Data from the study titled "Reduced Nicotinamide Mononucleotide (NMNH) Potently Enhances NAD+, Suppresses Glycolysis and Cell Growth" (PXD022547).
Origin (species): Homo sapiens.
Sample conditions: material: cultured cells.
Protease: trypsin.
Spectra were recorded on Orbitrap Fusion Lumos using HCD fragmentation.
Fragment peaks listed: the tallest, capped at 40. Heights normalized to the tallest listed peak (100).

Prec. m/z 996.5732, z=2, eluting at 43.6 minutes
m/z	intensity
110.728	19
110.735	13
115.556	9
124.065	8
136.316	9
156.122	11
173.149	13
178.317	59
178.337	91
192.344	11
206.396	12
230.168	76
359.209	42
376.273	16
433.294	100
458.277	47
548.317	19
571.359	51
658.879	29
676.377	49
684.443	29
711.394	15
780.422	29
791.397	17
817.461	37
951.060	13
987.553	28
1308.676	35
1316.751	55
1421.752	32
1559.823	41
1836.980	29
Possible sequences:
* [TMT6plex]-EVILC[Carbamidomethyl]K[TMT6plex]DQDGK[TMT6plex] (0.99)
PTMs: a TMT 6/10/11-plex tag on the N-terminus, carbamidomethylation on C5, a TMT 6/10/11-plex tag on K6 and a TMT 6/10/11-plex tag on K11
Molecular formula: C78[13C]12H153N18[15N]3O26S
Monoisotopic mass: 1991.1330 Da
Share of listed intensity explained: 72%
Cleavages seen: 9 of 10
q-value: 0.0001
Protein match: Syntenin-1 (SDCBP, O00560)
Protein's organism: Homo sapiens
Measured neutral mass: 1991.132 Da
Matched peaks: 376.273 (y1), 433.294 (y2), 548.317 (y3), 676.377 (y4), 791.397 (y5), 1308.676 (y7), 1421.752 (y8), 711.394 (y8++), 817.461 (y10++), 359.209 (b1), 458.277 (b2), 571.359 (b3), 684.443 (b4), 1316.751 (b7), 658.879 (b7++), 1559.823 (b9), 780.422 (b9++), 987.553 (parent-H2O++), 230.168 (whole tag)